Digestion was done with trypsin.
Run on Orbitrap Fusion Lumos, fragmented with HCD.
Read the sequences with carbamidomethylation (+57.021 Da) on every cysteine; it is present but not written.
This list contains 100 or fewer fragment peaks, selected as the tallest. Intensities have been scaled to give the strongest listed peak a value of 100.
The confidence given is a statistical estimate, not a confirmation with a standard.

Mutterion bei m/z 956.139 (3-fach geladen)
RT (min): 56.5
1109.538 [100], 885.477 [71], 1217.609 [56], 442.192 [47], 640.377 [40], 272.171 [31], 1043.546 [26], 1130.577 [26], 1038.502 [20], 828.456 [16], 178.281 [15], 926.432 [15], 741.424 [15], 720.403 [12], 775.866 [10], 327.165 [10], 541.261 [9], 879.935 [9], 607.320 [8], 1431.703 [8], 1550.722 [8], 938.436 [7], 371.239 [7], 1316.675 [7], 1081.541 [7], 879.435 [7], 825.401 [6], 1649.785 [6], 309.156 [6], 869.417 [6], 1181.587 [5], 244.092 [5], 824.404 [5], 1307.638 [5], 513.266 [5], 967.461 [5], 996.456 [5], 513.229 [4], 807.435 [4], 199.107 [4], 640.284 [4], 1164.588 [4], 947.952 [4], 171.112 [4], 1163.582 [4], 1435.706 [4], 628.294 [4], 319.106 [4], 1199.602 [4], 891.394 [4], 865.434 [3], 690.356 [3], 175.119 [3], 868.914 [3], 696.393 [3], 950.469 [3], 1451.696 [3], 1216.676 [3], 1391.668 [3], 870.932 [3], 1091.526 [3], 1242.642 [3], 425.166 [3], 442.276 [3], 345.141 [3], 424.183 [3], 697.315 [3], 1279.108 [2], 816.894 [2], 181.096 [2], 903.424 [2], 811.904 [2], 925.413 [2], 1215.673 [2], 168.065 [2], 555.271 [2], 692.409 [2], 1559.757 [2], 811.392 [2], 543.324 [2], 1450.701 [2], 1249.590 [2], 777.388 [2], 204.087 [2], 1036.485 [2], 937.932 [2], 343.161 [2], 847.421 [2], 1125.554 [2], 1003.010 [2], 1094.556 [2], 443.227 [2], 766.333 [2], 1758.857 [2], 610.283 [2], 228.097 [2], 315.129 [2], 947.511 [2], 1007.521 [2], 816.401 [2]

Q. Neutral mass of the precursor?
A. 2865.395 Da [(m/z − 1.00728) × 3].

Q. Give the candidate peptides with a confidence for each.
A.
  IGDLAHLSCAAPTQDVSSSAGSTPTAVPR - 0.99

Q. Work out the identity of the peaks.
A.
b11	1109.538
y9	885.477
y13	1217.609
int PTQD	442.192
y6	640.377
y2	272.171
y11	1043.546
y12	1130.577
b10	1038.502
y8	828.456
y7	741.424
b7	720.403
b15++	775.866
int PTQ	327.165
int PTQDV	541.261
y18++ isotope	879.935
b6	607.320
y15	1431.703
b15	1550.722
y3	371.239
y14	1316.675
a11	1081.541
y18++	879.435
b16++	825.401
b16	1649.785
int PTQ-H2O	309.156
b17++ isotope	869.417
int QD	244.092
b13	1307.638
y11-H2O++	513.266
b9	967.461
b8	807.435
int PT	199.107
b2	171.112
b14	1435.706
int PTQDVS	628.294
int SCA	319.106
y13-H2O	1199.602
y1	175.119
b17++	868.914
y20++	950.469
b11-H2O	1091.526
y4	442.276
int TQD	345.141
int PT-H2O	181.096
b18-H2O++	903.424
b11++	555.271
a7	692.409
y16	1559.757
y5	543.324
int QDV	343.161
b16-H2O++	816.401

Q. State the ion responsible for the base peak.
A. The ion at m/z 1109.538 is b11, corresponding to the first 11 residues (IGDLAHLSCAA), charge 1+.

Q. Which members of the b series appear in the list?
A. b2, b6, b7, b8, b9, b10, b11, b13, b14, b15, b16 and b17.

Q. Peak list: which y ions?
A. y1, y2, y3, y4, y5, y6, y7, y8, y9, y11, y12, y13, y14, y15, y16, y18 and y20.

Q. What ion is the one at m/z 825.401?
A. The peak at m/z 825.401 is b16++: the first 16 residues (IGDLAHLSCAAPTQDV), charge 2+.